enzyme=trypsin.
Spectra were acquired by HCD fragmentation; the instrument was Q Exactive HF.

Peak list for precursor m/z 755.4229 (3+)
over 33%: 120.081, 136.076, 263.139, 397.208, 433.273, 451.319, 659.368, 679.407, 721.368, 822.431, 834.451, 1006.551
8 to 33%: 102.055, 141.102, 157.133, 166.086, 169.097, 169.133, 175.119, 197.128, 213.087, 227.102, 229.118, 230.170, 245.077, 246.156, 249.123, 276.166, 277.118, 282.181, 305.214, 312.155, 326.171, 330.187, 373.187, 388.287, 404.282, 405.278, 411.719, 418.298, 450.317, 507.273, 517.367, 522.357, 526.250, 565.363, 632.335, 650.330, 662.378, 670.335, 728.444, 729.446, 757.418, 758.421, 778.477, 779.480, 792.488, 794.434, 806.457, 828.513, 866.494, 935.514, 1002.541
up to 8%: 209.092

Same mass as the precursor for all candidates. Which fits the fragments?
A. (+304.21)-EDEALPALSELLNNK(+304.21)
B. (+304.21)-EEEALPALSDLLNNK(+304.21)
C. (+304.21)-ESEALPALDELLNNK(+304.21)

Choose C, (+304.21)-ESEALPALDELLNNK(+304.21). Matches among the b and y ions: 4 for A, 4 for B and 8 for C.

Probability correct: 0.99
Peak identities:
y1	451.319
y2	565.363
y3	679.407
y4	792.488
b3	650.330
b4	721.368
b5	834.451
b7	1002.541
y3-NH3	662.378
a5	806.457
int. ALP	282.181
int. PALD	397.208
int. PALDE	526.250
E immonium	102.055
intact tag	305.214